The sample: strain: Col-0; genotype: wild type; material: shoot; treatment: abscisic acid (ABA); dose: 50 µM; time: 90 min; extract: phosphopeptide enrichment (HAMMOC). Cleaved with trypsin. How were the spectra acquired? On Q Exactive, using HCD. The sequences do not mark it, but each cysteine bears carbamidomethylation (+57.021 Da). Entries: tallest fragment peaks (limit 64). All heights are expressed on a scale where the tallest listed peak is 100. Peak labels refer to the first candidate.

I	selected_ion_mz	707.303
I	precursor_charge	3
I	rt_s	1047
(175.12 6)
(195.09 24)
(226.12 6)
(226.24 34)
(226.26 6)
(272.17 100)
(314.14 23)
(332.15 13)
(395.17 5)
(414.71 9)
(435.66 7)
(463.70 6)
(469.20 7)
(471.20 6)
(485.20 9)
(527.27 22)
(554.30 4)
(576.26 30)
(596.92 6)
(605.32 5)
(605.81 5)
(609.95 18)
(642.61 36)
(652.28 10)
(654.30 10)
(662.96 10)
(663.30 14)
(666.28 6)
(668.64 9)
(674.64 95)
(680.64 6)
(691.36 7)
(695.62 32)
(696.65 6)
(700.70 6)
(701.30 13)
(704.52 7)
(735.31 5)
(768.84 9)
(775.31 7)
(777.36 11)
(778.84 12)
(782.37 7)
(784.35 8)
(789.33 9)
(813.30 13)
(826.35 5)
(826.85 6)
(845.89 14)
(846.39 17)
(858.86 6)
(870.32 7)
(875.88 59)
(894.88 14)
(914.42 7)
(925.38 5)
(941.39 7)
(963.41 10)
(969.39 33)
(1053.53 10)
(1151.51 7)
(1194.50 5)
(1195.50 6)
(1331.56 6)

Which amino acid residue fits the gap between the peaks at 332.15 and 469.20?
A difference of 137.05 is observed; it matches histidine (H), residue mass 137.06.

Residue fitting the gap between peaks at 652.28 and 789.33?
Gap 137.05: histidine (H), residue mass 137.06.

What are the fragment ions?
175.12: y1; 195.09: b2; 226.12: PQ internal; 272.17: y2; 314.14: b3-H2O; 332.15: b3; 395.17: y6++; 414.71: y7-H3PO4++; 435.66: b9++; 463.70: y7++; 469.20: b4; 485.20: b10++; 527.27: y9-H3PO4++; 554.30: y5-H3PO4; 576.26: y9++; 596.92: y16+++; 605.32: y11-H3PO4++; 605.81: y11-H3PO4++ iso1; 642.61: y17+++; 652.28: y5; 654.30: y11++; 666.28: b13++; 674.64: p-H3PO4+++; 691.36: y6-H3PO4; 701.30: p-H2O+++; 768.84: y14++; 777.36: y15-H3PO4++; 784.35: b15++; 789.33: y6; 813.30: b8; 826.35: y15++; 826.85: y15++ iso1; 845.89: y16-H3PO4++; 846.39: y16-H3PO4++ iso1; 870.32: b9; 875.88: b17-H3PO4++; 894.88: y16++; 914.42: y17-H3PO4++; 941.39: a10; 963.41: y17++; 969.39: b10; 1053.53: y9-H3PO4; 1151.51: y9; 1194.50: b12; 1195.50: b12 iso1; 1331.56: b13

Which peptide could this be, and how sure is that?
GHHHDGGDGVPQHHVNS(+79.97)PR
Confidence: almost certain, 99%
Next best: none